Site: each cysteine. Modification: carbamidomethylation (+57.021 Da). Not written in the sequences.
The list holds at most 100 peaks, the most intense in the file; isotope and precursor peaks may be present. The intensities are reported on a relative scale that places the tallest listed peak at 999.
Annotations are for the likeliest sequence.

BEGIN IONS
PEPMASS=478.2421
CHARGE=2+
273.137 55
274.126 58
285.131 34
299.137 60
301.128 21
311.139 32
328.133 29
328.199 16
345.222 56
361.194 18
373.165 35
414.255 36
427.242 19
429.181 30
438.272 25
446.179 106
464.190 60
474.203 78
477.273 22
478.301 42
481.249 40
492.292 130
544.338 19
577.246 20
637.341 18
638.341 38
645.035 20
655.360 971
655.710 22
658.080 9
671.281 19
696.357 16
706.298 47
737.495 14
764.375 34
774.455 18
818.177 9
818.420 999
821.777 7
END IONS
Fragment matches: {"345.222": "y(3)", "492.292": "y(4)", "655.360": "y(5)", "818.420": "y(6)", "301.128": "b(2)", "464.190": "b(3)", "328.199": "y(3)-NH3", "446.179": "b(3)-H2O", "273.137": "a(2)", "311.139": "int. YF", "474.203": "int. YYF"}
Likeliest peptide: HYYFLGR (confident)
Precursor mass error: -1.6 ppm; Intensity explained: 77%; Backbone bonds with an ion: 4 of 6; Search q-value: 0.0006; From protein: Ubiquitin-protein ligase E3C (UBE3C, Q15386); Residues: 817-823; Neutral mass: 954.470 Da; Residues the ladder does not order: L5-R7

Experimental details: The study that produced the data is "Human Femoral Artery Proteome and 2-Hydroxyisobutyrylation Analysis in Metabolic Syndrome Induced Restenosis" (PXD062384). The material is from Homo sapiens. Protease: trypsin. Instrument of acquisition: timsTOF Pro. Note that fragments of known charge are reported as if singly charged.